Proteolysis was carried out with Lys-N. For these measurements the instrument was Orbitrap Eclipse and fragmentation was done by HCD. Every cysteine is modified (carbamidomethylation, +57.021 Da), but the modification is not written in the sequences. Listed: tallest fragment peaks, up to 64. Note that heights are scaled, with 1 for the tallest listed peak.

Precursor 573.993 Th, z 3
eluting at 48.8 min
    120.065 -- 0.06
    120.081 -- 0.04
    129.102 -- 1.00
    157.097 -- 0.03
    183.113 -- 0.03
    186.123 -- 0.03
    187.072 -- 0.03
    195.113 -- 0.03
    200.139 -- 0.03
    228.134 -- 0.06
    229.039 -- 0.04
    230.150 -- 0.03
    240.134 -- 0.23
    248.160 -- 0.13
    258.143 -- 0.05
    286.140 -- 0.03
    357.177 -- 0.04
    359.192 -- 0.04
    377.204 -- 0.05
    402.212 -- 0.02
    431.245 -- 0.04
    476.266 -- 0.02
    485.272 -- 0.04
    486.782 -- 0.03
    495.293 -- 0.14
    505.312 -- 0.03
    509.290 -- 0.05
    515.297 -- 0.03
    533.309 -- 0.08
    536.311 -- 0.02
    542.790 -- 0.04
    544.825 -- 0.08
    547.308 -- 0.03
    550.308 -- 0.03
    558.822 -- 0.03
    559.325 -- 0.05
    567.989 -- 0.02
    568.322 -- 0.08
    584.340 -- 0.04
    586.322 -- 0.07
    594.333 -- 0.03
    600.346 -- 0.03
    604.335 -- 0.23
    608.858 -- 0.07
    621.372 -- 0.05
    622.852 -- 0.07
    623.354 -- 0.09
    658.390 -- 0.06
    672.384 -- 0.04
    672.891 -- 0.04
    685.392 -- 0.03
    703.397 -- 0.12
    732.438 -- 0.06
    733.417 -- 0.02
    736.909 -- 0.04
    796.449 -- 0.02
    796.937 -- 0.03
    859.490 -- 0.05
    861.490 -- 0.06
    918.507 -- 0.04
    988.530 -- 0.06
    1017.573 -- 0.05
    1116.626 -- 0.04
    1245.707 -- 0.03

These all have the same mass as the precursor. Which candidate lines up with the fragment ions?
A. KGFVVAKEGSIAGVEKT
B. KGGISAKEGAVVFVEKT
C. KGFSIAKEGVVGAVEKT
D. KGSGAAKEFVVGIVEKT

C, namely KGFSIAKEGVVGAVEKT. Matching b and y ions: 15 for A, 9 for B, 23 for C and 10 for D.

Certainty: 0.99
Ions assigned:
- y1, 120.07
- F immonium, 120.08
- internal GV-CO, 129.10
- internal GV, 157.10
- b2, 186.12
- internal EG, 187.07
- internal AK, 200.14
- internal VGA, 228.13
- y2-H2O, 230.15
- internal KE-H2O, 240.13
- y2, 248.16
- internal KE, 258.14
- internal EGV, 286.14
- internal GAVE, 357.18
- y3-H2O, 359.19
- y3, 377.20
- b4-H2O, 402.21
- b8++, 431.25
- y4, 476.27
- a5, 505.31
- b10++, 509.29
- b5-H2O, 515.30
- b5, 533.31
- y5, 547.31
- b11-NH3++, 550.31
- b11++, 558.82
- prec-H2O+++, 567.99
- prec-NH3+++, 568.32
- y6-H2O, 586.32
- y12++, 594.33
- b6, 604.34
- b13++, 622.85
- b13++ M+1, 623.35
- b14++, 672.38
- b14++ M+1, 672.89
- y7-H2O, 685.39
- y7, 703.40
- b7, 732.44
- b15++, 736.91
- y9, 859.49
- b8, 861.49
- b9, 918.51
- y10, 988.53
- b10, 1017.57
- b11, 1116.63